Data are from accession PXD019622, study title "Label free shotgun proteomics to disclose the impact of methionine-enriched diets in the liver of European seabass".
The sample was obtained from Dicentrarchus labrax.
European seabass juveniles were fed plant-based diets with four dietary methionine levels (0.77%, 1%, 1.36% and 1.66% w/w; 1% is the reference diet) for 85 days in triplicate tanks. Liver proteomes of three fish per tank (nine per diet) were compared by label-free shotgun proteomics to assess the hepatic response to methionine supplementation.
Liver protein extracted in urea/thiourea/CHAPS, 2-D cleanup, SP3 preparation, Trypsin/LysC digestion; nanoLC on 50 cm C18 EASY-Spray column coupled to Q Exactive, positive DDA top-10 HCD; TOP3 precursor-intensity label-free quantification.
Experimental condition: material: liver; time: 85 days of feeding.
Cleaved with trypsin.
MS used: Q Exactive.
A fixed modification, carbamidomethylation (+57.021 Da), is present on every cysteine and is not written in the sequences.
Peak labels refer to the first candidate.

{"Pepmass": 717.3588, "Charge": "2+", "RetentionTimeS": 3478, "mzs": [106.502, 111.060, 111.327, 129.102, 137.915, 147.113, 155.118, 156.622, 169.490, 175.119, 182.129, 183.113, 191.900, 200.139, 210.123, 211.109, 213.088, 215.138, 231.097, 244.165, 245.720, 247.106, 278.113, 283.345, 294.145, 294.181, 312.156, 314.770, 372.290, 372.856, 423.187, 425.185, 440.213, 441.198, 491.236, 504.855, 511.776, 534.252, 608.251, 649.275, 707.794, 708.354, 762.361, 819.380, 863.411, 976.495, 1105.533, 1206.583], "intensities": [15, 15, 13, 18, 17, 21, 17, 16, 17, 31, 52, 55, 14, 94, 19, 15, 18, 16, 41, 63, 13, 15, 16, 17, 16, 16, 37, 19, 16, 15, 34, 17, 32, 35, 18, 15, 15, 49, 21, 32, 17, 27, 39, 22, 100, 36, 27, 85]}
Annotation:
- y1, 175.119
- a2, 200.139
- b2-H2O, 210.123
- b2-NH3, 211.109
- internal-TE-H2O, 213.088
- internal-LT, 215.138
- internal-TE, 231.097
- b3-NH3, 312.156
- b4-H2O, 440.213
- b4-NH3, 441.198
- y4, 534.252
- y5, 649.275
- p-H2O++, 708.354
- y6, 762.361
- y7, 863.411
- y8, 976.495
- y9, 1105.533
- y10, 1206.583
Top hit: QVTELTIDTEER
How sure: 0.99
Modifications: none
Molecular formula: C59H100N16O25
Calculated monoisotopic mass: 1432.7046 Da
Error: -1.0 ppm
Share of listed intensity explained: 53%
Cleavages seen: 8 of 11
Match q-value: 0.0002
Source protein: Eukaryotic translation initiation factor 4 gamma 1 (LOC127362551, A0A8C4GW41)
Protein positions: 1022-1033
Protein's organism: Dicentrarchus labrax
Order not shown by the fragments: Q1-V2, T9-E11